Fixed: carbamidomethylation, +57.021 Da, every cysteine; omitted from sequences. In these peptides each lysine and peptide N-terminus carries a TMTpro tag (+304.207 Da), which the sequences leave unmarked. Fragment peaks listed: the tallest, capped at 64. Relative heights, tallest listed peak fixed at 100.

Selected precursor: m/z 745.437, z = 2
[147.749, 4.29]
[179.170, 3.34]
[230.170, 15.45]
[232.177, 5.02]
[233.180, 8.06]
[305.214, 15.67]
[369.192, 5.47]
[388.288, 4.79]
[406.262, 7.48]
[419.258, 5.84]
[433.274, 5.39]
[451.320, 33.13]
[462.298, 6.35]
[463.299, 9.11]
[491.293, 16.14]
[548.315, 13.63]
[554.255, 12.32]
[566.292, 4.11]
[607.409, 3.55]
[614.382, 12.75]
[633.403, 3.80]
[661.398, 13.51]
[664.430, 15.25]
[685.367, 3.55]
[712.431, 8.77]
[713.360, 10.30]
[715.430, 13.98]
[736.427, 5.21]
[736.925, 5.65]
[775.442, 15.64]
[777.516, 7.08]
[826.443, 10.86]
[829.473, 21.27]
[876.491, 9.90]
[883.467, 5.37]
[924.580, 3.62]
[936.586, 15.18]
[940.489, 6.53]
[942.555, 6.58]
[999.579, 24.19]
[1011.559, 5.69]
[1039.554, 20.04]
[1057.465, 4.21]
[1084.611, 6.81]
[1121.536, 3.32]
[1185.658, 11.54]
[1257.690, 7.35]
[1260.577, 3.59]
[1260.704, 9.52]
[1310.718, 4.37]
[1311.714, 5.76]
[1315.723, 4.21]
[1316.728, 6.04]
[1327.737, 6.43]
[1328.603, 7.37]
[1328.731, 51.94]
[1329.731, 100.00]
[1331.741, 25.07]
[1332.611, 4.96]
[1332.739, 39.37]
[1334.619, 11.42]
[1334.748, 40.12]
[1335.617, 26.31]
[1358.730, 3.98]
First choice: WGINTYK
ID confidence: confident
Theoretical neutral mass: 1488.8586 Da | Bond coverage: 6 of 6 | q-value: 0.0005 | Protein: Arfaptin-2 (Arfip2, Q8K221) | Taxon: Mus musculus | Residues the ladder does not order: none
What each peak is:
- 305.21: intact tag
- 451.32: y1
- 463.30: a1
- 491.29: b1
- 548.32: b2
- 614.38: y2
- 633.40: a3
- 661.40: b3
- 715.43: y3
- 736.43: parent-H2O 2+
- 736.93: parent-NH3 2+
- 775.44: b4
- 829.47: y4
- 876.49: b5
- 942.56: y5
- 999.58: y6
- 1011.56: a6
- 1039.55: b6

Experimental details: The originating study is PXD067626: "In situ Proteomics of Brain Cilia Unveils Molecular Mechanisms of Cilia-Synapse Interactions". Source organism: Mus musculus. The sample: extract: streptavidin-enriched biotinylated proteins; fraction: fraction 10. The proteins underwent trypsin digestion. The technique used to fragment the peptides was HCD.